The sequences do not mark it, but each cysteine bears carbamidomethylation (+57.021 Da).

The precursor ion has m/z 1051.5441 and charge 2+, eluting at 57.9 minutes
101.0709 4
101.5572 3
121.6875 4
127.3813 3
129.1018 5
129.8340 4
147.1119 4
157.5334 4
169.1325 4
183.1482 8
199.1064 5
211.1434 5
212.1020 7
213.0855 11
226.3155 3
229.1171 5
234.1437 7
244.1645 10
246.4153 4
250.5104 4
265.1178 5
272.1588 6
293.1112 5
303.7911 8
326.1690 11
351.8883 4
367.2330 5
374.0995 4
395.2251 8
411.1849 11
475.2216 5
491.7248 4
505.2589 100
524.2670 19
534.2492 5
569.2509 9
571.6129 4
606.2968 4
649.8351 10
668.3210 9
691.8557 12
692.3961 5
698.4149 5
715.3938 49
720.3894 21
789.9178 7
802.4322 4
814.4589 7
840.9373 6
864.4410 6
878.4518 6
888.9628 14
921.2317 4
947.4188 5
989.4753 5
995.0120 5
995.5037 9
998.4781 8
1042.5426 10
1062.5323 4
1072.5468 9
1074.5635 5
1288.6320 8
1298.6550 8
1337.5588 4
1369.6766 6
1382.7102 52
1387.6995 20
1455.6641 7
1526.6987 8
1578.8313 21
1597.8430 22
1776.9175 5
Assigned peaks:
y1: 147.1119
y2: 234.1437
y5: 505.2589
y7: 715.3938
y8: 814.4589
y10: 1072.5468
y13: 1382.7102
y13++: 691.8557
y15: 1578.8313
y15++: 789.9178
y17: 1776.9175
y17++: 888.9628
y19++: 995.0120
b2: 211.1434
b3: 326.1690
b5: 524.2670
b7: 720.3894
b12: 1288.6320
b13: 1387.6995
b15: 1597.8430
y1-H2O: 129.1018
b13-H2O: 1369.6766
a2: 183.1482
a7: 692.3961
precursor-H2O++: 1042.5426
internal-PT: 199.1064
internal-PN: 212.1020
internal-PD: 213.0855
internal-VE: 229.1171
internal-PTPV: 395.2251
internal-PDPT: 411.1849
internal-PNVEE: 569.2509
internal-PNVEEV: 668.3210
Candidate: LPDPTPVPNVEEVPIPSSSK (0.90)
Modified residues: none
Calculated mass: 2101.0943 Da
Precursor mass error: -9.8 ppm
Cleavages seen: 11 of 19
Source protein: SWI/SNF complex subunit SMARCC2-like (LOC116287162, A0A6P8H2M2)
Observed mass: 2101.074 Da
Residues the ladder does not order: P4-T5, P6-V7, P8-V10, P14-I15, P16-S18

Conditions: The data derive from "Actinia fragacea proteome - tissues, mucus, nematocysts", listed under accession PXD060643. This one is from Actinia fragacea. Sample details: extract: SDT buffer protein extract, trypsin digest. Digested with trypsin. Instrument and fragmentation method: Q Exactive HF, HCD.